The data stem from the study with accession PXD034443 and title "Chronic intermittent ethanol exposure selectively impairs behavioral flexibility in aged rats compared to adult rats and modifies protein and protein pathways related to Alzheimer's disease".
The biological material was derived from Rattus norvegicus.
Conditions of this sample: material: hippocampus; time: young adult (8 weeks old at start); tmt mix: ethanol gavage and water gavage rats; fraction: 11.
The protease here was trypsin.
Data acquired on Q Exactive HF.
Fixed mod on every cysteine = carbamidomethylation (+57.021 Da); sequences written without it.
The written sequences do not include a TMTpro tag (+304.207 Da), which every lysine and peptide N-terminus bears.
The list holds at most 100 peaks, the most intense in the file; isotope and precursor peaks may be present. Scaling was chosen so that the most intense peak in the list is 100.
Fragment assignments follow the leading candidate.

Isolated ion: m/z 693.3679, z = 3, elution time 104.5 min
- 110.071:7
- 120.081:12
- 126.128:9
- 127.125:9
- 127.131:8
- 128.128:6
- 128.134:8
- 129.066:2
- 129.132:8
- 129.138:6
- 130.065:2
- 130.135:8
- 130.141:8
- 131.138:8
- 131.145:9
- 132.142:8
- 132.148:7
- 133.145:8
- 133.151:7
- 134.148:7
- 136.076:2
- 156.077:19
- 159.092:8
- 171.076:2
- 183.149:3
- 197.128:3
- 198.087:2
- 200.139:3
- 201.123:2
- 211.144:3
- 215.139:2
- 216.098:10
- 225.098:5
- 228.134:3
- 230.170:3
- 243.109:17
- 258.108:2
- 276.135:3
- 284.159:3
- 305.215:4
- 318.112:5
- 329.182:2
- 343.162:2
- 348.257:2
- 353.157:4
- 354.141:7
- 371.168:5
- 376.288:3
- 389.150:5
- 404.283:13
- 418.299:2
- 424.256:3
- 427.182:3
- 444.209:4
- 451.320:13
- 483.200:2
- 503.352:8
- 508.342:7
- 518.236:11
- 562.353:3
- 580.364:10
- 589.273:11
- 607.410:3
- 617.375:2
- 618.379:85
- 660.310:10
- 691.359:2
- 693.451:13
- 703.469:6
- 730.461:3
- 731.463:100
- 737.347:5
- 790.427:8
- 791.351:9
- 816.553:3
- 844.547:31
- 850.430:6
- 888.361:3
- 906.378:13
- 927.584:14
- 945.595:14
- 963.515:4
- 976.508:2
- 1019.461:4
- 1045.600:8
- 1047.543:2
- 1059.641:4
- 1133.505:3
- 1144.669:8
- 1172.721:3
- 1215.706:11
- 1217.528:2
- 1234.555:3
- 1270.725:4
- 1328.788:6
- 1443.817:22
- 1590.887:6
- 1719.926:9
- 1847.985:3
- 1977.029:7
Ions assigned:
m/z 110.071: immonium H
m/z 120.081: immonium F
m/z 126.128: reporter ion
m/z 127.125: reporter ion
m/z 127.131: reporter ion
m/z 128.128: reporter ion
m/z 128.134: reporter ion
m/z 129.132: reporter ion
m/z 129.138: reporter ion
m/z 130.135: reporter ion
m/z 130.141: reporter ion
m/z 131.138: reporter ion
m/z 131.145: reporter ion
m/z 132.142: reporter ion
m/z 132.148: reporter ion
m/z 133.145: reporter ion
m/z 133.151: reporter ion
m/z 134.148: reporter ion
m/z 156.077: y1
m/z 197.128: int. IT-H2O
m/z 198.087: int. TN-H2O
m/z 200.139: int. NL-CO
m/z 215.139: int. IT
m/z 216.098: int. TN
m/z 225.098: y2-H2O
m/z 228.134: int. NL
m/z 243.109: y2
m/z 276.135: int. FQ
m/z 305.215: cleaved tag
m/z 318.112: int. DMA
m/z 329.182: int. ITN
m/z 343.162: int. NLD
m/z 353.157: y3-H2O
m/z 354.141: y3-NH3
m/z 371.168: y3
m/z 376.288: a1
m/z 389.150: int. DMAA
m/z 404.283: b1
m/z 444.209: int. TNLD
m/z 503.352: b2
m/z 518.236: y4
m/z 589.273: y5
m/z 618.379: b3
m/z 660.310: y6
m/z 703.469: a4
m/z 731.463: b4
m/z 791.351: y7
m/z 816.553: a5
m/z 844.547: b5
m/z 888.361: y8-H2O
m/z 906.378: y8
m/z 927.584: b6-H2O
m/z 945.595: b6
m/z 1019.461: y9
m/z 1059.641: b7
m/z 1133.505: y10
m/z 1172.721: b8
m/z 1217.528: y11-NH3
m/z 1234.555: y11
m/z 1270.725: b9-NH3
Sequences that fit:
  VVDLITNLDMAAFQSH (99%)
Formula: C86[13C]7H149N21[15N]2O28S; Theoretical neutral mass: 2077.0839 Da; Mass error: -1.0 ppm; Intensity explained: 74%; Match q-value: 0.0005; Measured neutral mass: 2077.082 Da; Residues the ladder does not order: none